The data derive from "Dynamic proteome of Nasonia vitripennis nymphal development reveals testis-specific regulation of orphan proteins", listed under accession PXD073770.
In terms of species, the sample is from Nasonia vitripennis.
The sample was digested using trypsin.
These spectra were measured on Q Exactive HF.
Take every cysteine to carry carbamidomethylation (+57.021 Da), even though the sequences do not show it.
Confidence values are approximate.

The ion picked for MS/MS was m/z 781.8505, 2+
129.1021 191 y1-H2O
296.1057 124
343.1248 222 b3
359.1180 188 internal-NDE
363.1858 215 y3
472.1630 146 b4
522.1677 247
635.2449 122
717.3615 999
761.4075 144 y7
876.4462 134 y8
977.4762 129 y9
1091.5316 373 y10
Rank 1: [+42.0106]-ANDENTDGVNKSEK - 90%
Modified residues: acetylation on the N-terminus; Chemical formula: C61H99N19O29; Mass error: +0.5 ppm; Cleavages seen: 6 of 13; From protein: Eukaryotic translation initiation factor 3 subunit D (K7IM66); Observed mass: 1561.686 Da; Order not shown by the fragments: A1-D3, G8-K11, S12-K14